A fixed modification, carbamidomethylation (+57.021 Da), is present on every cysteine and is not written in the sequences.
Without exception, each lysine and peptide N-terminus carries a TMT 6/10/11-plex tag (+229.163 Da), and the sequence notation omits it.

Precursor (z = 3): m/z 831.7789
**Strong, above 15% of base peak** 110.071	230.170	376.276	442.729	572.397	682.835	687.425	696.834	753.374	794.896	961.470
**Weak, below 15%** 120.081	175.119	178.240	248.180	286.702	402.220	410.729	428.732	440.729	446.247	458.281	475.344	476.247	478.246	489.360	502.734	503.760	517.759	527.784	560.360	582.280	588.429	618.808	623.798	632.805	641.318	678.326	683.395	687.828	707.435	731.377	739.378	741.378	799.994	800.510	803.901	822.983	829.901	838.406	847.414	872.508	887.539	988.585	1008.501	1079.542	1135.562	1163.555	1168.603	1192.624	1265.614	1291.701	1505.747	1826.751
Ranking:
* GDREAFEETQLTSLDPVK 99%
Calculated monoisotopic mass: 2492.3164 Da
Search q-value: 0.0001
Protein match: pyridoxal 5'-phosphate synthase (PNPO, A0ABI8AJ43)
Protein's organism: Felis catus
Measured neutral mass: 2492.315 Da
Fragment assignments:
120.081  immonium F
230.170  tag ion
286.702  y3++
376.276  y1
402.220  b2
475.344  y2
517.759  b7++
572.397  y3
582.280  b8++
623.798  b9-H2O++
632.805  b9++
687.425  y4
687.828  b10-H2O++
696.834  b10++
741.378  b5-NH3
753.374  b11++
794.896  b12-H2O++
800.510  y5
803.901  b12++
838.406  b13-H2O++
847.414  b13++
887.539  y6
961.470  b15++
988.585  y7
1135.562  a8
1163.555  b8
1505.747  b11

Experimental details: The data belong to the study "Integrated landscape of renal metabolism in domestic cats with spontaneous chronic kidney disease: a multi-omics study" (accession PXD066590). The sample was prepared from Felis catus. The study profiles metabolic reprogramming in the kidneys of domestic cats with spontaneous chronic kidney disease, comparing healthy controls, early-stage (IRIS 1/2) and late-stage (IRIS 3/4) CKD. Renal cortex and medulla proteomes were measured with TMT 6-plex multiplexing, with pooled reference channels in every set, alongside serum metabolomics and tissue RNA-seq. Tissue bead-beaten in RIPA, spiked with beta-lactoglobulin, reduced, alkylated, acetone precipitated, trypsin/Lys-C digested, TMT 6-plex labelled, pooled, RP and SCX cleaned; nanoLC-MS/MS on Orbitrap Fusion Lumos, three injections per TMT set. Experimental condition: material: kidney medulla. Enzymatic digestion was performed using trypsin. MS used: Orbitrap Fusion Lumos.